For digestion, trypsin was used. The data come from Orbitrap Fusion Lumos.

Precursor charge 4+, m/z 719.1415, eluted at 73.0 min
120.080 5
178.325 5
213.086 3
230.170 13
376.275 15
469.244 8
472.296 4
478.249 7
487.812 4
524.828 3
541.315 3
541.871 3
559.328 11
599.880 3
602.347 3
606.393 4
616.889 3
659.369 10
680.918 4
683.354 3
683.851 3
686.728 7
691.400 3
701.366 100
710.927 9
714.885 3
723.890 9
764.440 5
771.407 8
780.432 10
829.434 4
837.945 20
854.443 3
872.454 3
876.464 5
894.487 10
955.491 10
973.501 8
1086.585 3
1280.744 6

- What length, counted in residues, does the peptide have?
  A total of 21 residues.

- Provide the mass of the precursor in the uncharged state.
  2872.537 Da, found by subtracting 1.00728 from the m/z and multiplying the difference by 4.

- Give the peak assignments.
  376.28 = y1 +K(tmt); 487.81 = y6(2+); 602.35 = y8(2+) +ND; 659.37 = y9(2+) +N; 723.89 = y10(2+) +Q(deam); 780.43 = y11(2+) +L; 837.95 = y12(2+) +D; 894.49 = y13(2+) +L; 472.30 = b2 +(tmt)-EI; 559.33 = b3 +S; 771.41 = b5 +PD; 872.45 = b6 +T; 973.50 = b7 +T; 1086.59 = b8 +L; 829.43 = y12-NH3(2+); 541.32 = b3-H2O; 854.44 = b6-H2O; 955.49 = b7-H2O; 714.89 = precursor-NH3(4+); 213.09 = internal PD; 230.17 = cleaved tag

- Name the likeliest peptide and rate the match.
  (tmt)-EISPDTTLLDLQ(deam)NNDISELRK(tmt)
ID confidence: 0.85
Could also be: (tmt)-EISPDTTLLDLQN(deam)NDISELRK(tmt), probability 0.10
Localization is not certain.

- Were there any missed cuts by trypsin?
  Yes: after R20 (1 in all).

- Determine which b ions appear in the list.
  b2, b3, b5, b6, b7 and b8.